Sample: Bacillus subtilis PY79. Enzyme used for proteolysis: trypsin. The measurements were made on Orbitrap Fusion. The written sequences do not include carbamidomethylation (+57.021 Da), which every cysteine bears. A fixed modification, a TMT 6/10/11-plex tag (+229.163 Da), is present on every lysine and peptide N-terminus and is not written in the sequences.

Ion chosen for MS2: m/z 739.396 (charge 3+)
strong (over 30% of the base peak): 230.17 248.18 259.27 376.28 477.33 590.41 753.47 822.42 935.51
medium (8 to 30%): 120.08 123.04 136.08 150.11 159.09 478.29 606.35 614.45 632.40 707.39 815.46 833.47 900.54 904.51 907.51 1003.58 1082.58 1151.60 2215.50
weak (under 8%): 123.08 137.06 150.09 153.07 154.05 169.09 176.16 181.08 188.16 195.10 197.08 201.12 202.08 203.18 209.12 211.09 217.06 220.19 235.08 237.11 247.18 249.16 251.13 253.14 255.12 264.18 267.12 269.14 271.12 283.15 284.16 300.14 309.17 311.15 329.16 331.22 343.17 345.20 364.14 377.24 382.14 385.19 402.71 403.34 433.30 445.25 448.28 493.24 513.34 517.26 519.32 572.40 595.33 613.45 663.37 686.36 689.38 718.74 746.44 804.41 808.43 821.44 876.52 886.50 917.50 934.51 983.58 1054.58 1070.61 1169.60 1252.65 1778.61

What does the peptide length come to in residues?
Its length is 14 residues.

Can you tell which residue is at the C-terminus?
Lysine (K).

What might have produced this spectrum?
TFQTN[Deamidated]IFSM[Oxidation]FYLTK
ID confidence: secure

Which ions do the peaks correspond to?
b5 = 822.42, y2 = 477.33, b6 = 935.51, y3 = 590.41, y4 = 753.47, cleaved tag = 230.17, y1 = 376.28, imm. F = 120.08, b4 = 707.39, y5 = 900.54, b3 = 606.35, b7 = 1082.58, b2 = 478.29, b8-H2O = 1151.60, imm. Y = 136.08, a6 = 907.51, SM[Oxidation] internal = 235.08, b1 = 331.22, b5-H2O = 804.41, y7-CH4SO = 1070.61, b8 = 1169.60, FSM[Oxidation] internal = 382.14, b4-H2O = 689.38, b6-H2O = 917.50, a7 = 1054.58, FSM[Oxidation]-H2O internal = 364.14, y3-H2O = 572.40, y6-CH4SO = 983.58, SM[Oxidation]-H2O internal = 217.06, y4++ = 377.24, b9-CH4SO = 1252.65

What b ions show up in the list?
b1, b2, b3, b4, b5, b6, b7 and b8.

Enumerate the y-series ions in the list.
y1, y2, y3, y4 and y5.

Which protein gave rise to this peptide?
Uncharacterized oxidoreductase YhxC (yhxC, P40397), residues 147 to 160.